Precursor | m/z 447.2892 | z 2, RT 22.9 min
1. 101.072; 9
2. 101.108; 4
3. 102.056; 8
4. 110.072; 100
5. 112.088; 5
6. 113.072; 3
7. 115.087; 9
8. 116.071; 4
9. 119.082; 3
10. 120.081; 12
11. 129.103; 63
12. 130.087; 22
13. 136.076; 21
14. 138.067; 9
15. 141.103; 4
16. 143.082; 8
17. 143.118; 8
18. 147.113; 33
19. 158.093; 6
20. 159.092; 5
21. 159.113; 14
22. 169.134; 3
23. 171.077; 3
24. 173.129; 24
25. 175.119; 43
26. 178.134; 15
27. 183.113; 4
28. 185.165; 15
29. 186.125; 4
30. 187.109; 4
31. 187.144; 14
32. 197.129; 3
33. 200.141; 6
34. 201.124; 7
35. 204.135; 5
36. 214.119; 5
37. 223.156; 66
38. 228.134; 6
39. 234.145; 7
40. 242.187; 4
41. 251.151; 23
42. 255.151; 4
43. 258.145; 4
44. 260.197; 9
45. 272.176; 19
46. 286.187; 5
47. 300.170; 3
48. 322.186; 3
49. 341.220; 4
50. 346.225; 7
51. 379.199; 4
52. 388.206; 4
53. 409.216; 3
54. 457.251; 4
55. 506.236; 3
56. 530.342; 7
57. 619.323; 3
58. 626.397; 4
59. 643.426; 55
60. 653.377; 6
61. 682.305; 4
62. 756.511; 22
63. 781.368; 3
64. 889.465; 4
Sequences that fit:
1) HILKNLR: 98%
Mods: none
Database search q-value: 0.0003
Neutral mass: 892.564 Da
Stretches of unproven order: K4-L6
Peaks accounted for:
1. 101.072; 9 = unassigned
2. 101.108; 4 = imm(K)
3. 102.056; 8 = unassigned
4. 110.072; 100 = imm(H)
5. 112.088; 5 = imm(R-NH3)
6. 113.072; 3 = unassigned
7. 115.087; 9 = unassigned
8. 116.071; 4 = unassigned
9. 119.082; 3 = unassigned
10. 120.081; 12 = unassigned
11. 129.103; 63 = unassigned
12. 130.087; 22 = unassigned
13. 136.076; 21 = unassigned
14. 138.067; 9 = unassigned
15. 141.103; 4 = unassigned
16. 143.082; 8 = unassigned
17. 143.118; 8 = unassigned
18. 147.113; 33 = unassigned
19. 158.093; 6 = y1-NH3
20. 159.092; 5 = unassigned
21. 159.113; 14 = unassigned
22. 169.134; 3 = unassigned
23. 171.077; 3 = unassigned
24. 173.129; 24 = unassigned
25. 175.119; 43 = y1
26. 178.134; 15 = unassigned
27. 183.113; 4 = unassigned
28. 185.165; 15 = unassigned
29. 186.125; 4 = unassigned
30. 187.109; 4 = unassigned
31. 187.144; 14 = unassigned
32. 197.129; 3 = unassigned
33. 200.141; 6 = internal NL-CO
34. 201.124; 7 = unassigned
35. 204.135; 5 = unassigned
36. 214.119; 5 = unassigned
37. 223.156; 66 = a2
38. 228.134; 6 = internal NL
39. 234.145; 7 = unassigned
40. 242.187; 4 = internal LK
41. 251.151; 23 = b2
42. 255.151; 4 = unassigned
43. 258.145; 4 = unassigned
44. 260.197; 9 = unassigned
45. 272.176; 19 = unassigned
46. 286.187; 5 = unassigned
47. 300.170; 3 = unassigned
48. 322.186; 3 = unassigned
49. 341.220; 4 = unassigned
50. 346.225; 7 = b3-H2O
51. 379.199; 4 = unassigned
52. 388.206; 4 = unassigned
53. 409.216; 3 = unassigned
54. 457.251; 4 = unassigned
55. 506.236; 3 = unassigned
56. 530.342; 7 = y4
57. 619.323; 3 = unassigned
58. 626.397; 4 = y5-NH3
59. 643.426; 55 = y5
60. 653.377; 6 = unassigned
61. 682.305; 4 = unassigned
62. 756.511; 22 = y6
63. 781.368; 3 = unassigned
64. 889.465; 4 = unassigned

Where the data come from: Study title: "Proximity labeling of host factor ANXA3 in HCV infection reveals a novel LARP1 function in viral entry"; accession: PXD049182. SILAC-labeled Huh7.5 cells, biotin labeling, streptavidin pull-down of mixed light/heavy lysates, SDS-PAGE and in-gel trypsin digestion; nanoAcquity C18 60 min gradient, Q Exactive DDA top15 HCD. Experimental condition: organism: Homo sapiens; hepatitis C virus; strain: Huh7.5; material: cell lysate streptavidin pull-down; extract: biotinylated proteins, streptavidin enrichment, in-gel trypsin digest. Proteins were subjected to digestion with trypsin. Note that the data were acquired on Q Exactive with HCD fragmentation.